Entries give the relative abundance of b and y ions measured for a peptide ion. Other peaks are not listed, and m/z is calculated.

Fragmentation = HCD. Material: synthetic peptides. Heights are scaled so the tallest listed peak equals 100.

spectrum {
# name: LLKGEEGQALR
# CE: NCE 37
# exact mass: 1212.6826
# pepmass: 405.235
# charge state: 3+
    175.119  93 [y1]
    180.124  1 [y3^2+]
    227.175  7 [b2]
    288.203  42 [y2]
    335.692  1 [b6^2+]
    355.270  1 [b3]
    359.240  100 [y3]
    412.292  6 [b4]
    487.299  21 [y4]
    494.265  13 [y9^2+]
    541.334  6 [b5]
    544.320  41 [y5]
    670.377  2 [b6]
    673.363  14 [y6]
    727.398  2 [b7]
    802.405  7 [y7]
    859.427  54 [y8]
    987.522  1 [y9]
}

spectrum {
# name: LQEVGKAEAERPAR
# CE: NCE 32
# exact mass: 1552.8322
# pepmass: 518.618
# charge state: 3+
    175.119  3 [y1]
    242.150  18 [b2]
    250.159  1 [y4^2+]
    343.209  3 [y3]
    350.198  4 [y6^2+]
    371.193  8 [b3]
    414.720  1 [y7^2+]
    450.238  5 [y8^2+]
    470.261  1 [b4]
    499.310  2 [y4]
    514.286  4 [y9^2+]
    542.797  38 [y10^2+]
    592.331  37 [y11^2+]
    628.353  5 [y5]
    656.852  100 [y12^2+]
    690.367  1 [b13^2+]
    699.390  1 [y6]
    720.881  15 [y13^2+]
    828.432  1 [y7]
    855.457  1 [b8]
    899.469  1 [y8]
}

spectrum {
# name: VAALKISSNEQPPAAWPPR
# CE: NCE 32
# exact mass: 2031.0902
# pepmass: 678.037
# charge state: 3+
    171.113  28 [b2]
    175.119  19 [y1]
    242.150  16 [b3]
    272.172  7 [y2]
    369.224  37 [y3]
    397.719  25 [y7^2+]
    446.245  97 [y8^2+]
    555.304  16 [y4]
    596.413  13 [b6]
    626.341  16 [y5]
    683.445  5 [b7]
    697.378  16 [y6]
    739.404  10 [b15^2+]
    775.392  4 [y14^2+]
    794.431  72 [y7]
    884.520  6 [b9]
    891.484  100 [y8]
    1013.563  8 [b10]
    1141.621  15 [b11]
}

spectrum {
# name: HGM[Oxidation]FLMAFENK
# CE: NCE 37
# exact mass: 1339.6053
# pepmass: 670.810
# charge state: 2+
    147.113  100 [y1]
    195.088  70 [b2]
    261.156  79 [y2]
    301.641  21 [b5^2+]
    342.123  9 [b3]
    390.198  13 [y3]
    489.191  16 [b4]
    537.267  19 [y4]
    602.276  22 [b5]
    602.280  22 [y10^2+]
    608.304  18 [y5]
    733.316  21 [b6]
    739.344  15 [y6]
    804.353  29 [b7]
    951.422  15 [b8]
    999.497  8 [y8]
}

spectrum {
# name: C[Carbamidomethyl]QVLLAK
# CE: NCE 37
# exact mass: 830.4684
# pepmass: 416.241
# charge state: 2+
    147.113  79 [y1]
    218.150  100 [y2]
    289.096  75 [b2]
    331.234  47 [y3]
    388.165  48 [b3]
    444.318  29 [y4]
    501.249  10 [b4]
    543.386  15 [y5]
}